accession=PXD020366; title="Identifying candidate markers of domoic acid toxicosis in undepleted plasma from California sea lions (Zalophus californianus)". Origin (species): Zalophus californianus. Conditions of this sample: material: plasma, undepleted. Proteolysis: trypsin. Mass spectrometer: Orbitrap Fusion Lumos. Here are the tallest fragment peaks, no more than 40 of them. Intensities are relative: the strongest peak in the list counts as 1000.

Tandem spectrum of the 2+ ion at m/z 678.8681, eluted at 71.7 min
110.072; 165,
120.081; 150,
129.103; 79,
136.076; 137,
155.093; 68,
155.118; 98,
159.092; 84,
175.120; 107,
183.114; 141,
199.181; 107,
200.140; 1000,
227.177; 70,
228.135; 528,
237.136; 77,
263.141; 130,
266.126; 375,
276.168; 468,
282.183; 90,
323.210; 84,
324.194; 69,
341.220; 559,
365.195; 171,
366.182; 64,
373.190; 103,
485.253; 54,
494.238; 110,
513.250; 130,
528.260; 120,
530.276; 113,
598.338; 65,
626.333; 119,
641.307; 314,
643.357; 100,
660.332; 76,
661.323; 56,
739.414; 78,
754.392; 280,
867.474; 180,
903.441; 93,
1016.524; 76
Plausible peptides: {"NLLLFEVHQPF": 0.99}
Chemical formula: C66H97N15O16 | Calculated mass: 1355.7238 Da | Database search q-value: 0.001 | Source protein: Plasma protease C1 inhibitor (SERPING1, A0A6J2BVP3) | Taxon: Zalophus californianus | Peptide ends: one end was not made by the enzyme
Peak identities:
imm H: 110.072
imm F: 120.081
internal-LL-CO: 199.181
a2+: 200.140
internal-LL: 227.177
b2+: 228.135
internal-VH: 237.136
y2+: 263.141
internal-HQ: 266.126
b3-H2O+: 323.210
b3-NH3+: 324.194
b3+: 341.220
internal-VHQ: 365.195
internal-EVH: 366.182
y3-H2O+: 373.190
internal-EVHQ: 494.238
internal-FEVH: 513.250
y4+: 528.260
y7+: 903.441
y8+: 1016.524